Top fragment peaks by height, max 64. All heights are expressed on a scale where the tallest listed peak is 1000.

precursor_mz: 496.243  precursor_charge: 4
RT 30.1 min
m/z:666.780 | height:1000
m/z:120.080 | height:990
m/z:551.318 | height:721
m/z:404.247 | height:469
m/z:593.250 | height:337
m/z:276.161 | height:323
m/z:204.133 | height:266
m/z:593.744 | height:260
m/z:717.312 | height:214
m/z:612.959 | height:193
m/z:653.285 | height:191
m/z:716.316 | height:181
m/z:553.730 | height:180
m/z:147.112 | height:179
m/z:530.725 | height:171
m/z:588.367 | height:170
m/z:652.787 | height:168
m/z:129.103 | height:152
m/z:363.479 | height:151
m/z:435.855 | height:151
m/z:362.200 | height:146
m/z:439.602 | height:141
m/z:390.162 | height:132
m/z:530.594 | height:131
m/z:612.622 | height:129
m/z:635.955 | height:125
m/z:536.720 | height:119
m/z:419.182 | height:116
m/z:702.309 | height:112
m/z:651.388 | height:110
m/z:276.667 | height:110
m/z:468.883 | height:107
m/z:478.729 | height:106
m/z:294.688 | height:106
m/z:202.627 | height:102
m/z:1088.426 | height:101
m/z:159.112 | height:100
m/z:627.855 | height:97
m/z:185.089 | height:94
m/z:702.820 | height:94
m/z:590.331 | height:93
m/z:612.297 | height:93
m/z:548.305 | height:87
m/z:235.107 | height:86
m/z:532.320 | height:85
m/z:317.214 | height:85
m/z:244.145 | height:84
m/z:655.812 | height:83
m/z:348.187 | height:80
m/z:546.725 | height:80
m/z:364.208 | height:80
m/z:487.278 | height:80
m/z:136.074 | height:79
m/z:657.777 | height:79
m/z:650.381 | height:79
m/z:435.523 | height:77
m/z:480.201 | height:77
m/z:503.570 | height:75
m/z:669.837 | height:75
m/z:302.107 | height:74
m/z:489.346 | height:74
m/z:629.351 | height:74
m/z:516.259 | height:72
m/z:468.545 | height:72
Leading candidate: FDSSHDRNEPFVFSLGK
Confidence: 90%
Other candidates: n/a
Molecular formula: C89H128N24O28; Calculated mass: 1980.9330 Da; Share of listed intensity explained: 56%; Bonds covered: 10 of 16; Protein: Peptidyl-prolyl cis-trans isomerase FKBP5 (FKBP5, Q13451); Position in protein: 67-83; Residues the ladder does not order: D2-N8
Peak annotations: imm. F = 120.080, y1-H2O+ = 129.103, y1+ = 147.112, y3++ = 159.112, y4++ = 202.627, y2+ = 204.133, a2+ = 235.107, y5++ = 276.161, y3+ = 317.214, int. FSL = 348.187, b9+++ = 363.479, y4+ = 404.247, b8++ = 480.201, y5+ = 551.318, b10++ = 593.250, y16+++ = 612.297, b16+++ = 612.622, b16+++ iso1 = 612.959, y6+ = 650.381, b11-H2O++ = 657.777, b11++ = 666.780, b12++ = 716.316, b9+ = 1088.426

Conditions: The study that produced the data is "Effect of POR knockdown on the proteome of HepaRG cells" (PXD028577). Sample origin: Homo sapiens. Sample details: strain: HepaRG; material: differentiated HepaRG cells. Proteins were proteolysed with trypsin. The mass spectrometer was 6550 iFunnel Q-TOF LC/MS.